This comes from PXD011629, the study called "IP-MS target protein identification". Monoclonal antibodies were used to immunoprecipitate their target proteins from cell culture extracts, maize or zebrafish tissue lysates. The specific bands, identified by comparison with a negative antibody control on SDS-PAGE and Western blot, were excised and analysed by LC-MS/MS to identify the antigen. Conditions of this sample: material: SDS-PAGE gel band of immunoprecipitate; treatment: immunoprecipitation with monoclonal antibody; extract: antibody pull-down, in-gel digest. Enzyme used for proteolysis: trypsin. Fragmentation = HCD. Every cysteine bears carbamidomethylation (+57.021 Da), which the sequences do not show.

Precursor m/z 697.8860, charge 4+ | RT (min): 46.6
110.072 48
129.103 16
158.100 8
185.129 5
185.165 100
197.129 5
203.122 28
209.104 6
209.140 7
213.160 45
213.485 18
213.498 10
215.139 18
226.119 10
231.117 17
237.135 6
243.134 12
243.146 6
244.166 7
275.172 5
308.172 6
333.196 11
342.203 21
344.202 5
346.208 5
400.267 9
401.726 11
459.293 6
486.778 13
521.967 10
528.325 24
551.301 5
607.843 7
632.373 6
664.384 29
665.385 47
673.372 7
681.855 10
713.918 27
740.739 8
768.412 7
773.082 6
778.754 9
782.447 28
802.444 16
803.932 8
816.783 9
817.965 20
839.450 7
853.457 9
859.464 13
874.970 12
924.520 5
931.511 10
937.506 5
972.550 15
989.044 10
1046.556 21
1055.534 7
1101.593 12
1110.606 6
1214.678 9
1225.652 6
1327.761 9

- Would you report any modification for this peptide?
  No, nothing to report.

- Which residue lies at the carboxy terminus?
  Lysine [K].

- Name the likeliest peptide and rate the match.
  - VIELNKDENVAHVLLEGLHHQRPK 99%

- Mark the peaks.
  110.072	imm. H
129.103	y_1-H2O+
185.165	a_2+
209.104	internal AH
209.140	internal HV-CO
213.160	b_2+
215.139	internal IE-CO
237.135	internal HV
243.134	internal IE
243.146	internal NK
244.166	y_2+
308.172	internal VAH
333.196	y_5++
342.203	b_3+
400.267	y_3+
401.726	y_6++
486.778	y_8++
521.967	y_13+++
528.325	y_4+
551.301	y_9++
607.843	y_10++
664.384	y_11++
665.385	y_5+
681.855	b_12++
713.918	y_12++
740.739	y_19+++
778.754	y_20+++
782.447	y_13++
802.444	y_6+
817.965	y_14++
859.464	y_22+++
924.520	y_16++
937.506	b_17++
972.550	y_8+
989.044	y_17++
1046.556	y_18++
1055.534	b_9+
1101.593	y_9+
1110.606	y_19++
1214.678	y_10+
1225.652	b_11+
1327.761	y_11+